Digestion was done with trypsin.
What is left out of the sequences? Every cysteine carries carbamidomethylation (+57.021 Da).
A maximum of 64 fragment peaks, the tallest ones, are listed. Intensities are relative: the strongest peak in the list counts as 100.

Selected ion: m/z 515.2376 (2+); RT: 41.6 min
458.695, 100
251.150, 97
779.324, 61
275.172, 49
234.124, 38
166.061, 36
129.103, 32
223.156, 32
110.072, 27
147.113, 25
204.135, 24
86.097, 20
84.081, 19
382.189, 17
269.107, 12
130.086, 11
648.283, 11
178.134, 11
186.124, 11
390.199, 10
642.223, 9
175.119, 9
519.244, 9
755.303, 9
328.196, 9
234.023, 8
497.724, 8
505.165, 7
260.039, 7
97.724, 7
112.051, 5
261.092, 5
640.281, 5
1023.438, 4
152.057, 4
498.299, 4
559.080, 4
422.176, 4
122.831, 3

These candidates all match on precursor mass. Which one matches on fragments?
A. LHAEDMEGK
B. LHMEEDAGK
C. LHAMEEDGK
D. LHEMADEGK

(B)
The b and y ion matches total 5 for A, 12 for B, 5 for C and 6 for D.

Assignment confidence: high, 99%
Matched peaks: y1 at 147.11, y2 at 204.14, y3 at 275.17, y4 at 390.20, y5 at 519.24, y6 at 648.28, y7 at 779.32, y8^2+ at 458.70, b2 at 251.15, b3 at 382.19, b5 at 640.28, b6 at 755.30, y1-H2O at 129.10, y1-NH3 at 130.09, y2-H2O at 186.12, a2 at 223.16, int(ME) at 261.09, int(HM) at 269.11, immonium K-NH3 at 84.08, immonium L/I at 86.10, immonium H at 110.07